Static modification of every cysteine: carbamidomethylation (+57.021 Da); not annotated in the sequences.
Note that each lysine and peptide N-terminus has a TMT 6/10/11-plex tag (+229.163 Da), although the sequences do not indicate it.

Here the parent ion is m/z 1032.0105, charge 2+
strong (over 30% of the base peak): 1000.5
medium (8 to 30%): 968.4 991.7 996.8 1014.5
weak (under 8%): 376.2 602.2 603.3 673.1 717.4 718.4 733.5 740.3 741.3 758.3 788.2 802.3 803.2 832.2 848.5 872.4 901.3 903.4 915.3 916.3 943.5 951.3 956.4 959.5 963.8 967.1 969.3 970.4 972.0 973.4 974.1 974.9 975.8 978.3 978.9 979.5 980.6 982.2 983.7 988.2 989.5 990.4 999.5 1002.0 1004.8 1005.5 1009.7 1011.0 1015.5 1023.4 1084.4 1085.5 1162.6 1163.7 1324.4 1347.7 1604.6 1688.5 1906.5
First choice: MYTDM[Oxidation]SVSADLNNK
Chance of being right: 0.75
Runners-up: M[Oxidation]YTDMSVSADLNNK (prob. 0.15)
Neutral mass: 2062.006 Da
Fragment matches under the best match: y1 376.2; y4 717.4; y6 903.4; y7 990.4; b4 740.3; b6-H2O 956.4; y4 isotope 718.4; b4 isotope 741.3

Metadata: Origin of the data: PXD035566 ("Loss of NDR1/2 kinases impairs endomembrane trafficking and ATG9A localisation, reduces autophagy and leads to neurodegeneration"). The biological material was derived from Mus musculus. Recorded for this sample: strain: C57BL/6J background; material: hippocampus; time: postnatal day 20; extract: total proteome (phospho-enrichment flow-through), high-pH reversed-phase fraction; tmt mix: 5 control and 5 Ndr1/2 double knockout hippocampi; fraction: high-pH fraction 4. The digesting enzyme was trypsin. Which instrument and fragmentation? Orbitrap Eclipse and CID. The fragment scans are low resolution (about ±0.5 m/z).